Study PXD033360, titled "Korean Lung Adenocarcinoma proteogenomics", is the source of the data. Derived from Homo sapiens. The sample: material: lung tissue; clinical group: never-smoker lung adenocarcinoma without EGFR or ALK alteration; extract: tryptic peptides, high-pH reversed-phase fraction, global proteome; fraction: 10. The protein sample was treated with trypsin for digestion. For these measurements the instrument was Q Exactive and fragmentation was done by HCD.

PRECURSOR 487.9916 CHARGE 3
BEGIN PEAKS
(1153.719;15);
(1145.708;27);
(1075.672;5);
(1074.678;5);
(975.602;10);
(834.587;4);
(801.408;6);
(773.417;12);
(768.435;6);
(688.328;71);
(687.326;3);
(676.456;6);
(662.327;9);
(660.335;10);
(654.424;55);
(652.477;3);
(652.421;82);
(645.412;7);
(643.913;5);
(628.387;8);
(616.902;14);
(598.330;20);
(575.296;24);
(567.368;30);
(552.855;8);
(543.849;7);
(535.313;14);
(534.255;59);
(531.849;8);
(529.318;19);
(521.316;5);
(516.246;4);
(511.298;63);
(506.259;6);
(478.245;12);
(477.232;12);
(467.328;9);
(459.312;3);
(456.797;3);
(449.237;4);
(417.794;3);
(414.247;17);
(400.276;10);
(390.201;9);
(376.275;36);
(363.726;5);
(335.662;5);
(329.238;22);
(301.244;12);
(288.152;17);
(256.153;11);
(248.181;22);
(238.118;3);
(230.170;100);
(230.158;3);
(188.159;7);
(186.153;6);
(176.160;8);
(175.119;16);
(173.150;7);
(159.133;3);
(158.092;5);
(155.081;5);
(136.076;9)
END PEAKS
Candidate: [TMT6plex]-VAEVTK[TMT6plex]K[TMT6plex] - 95%
Elemental formula: C58[13C]12H123N12[15N]3O17 | Calculated mass: 1460.9535 Da | Precursor mass error: -0.4 ppm | Intensity explained: 27% | Protein match: Hydroxymethylglutaryl-CoA lyase, mitochondrial (HMGCL, P35914) | Precursor neutral mass: 1460.953 Da | Order not fixed by the main ion series: T5-K6
Peaks accounted for: 230.170 (cleaved tag), 376.275 (y1+), 567.368 (y6++), 329.238 (b1+), 529.318 (b3+), 301.244 (a1+), 400.276 (b2+), 467.328 (y4++), 531.849 (y5++), 628.387 (b4+), 543.849 (b6++), 834.587 (y3+), 417.794 (y3++)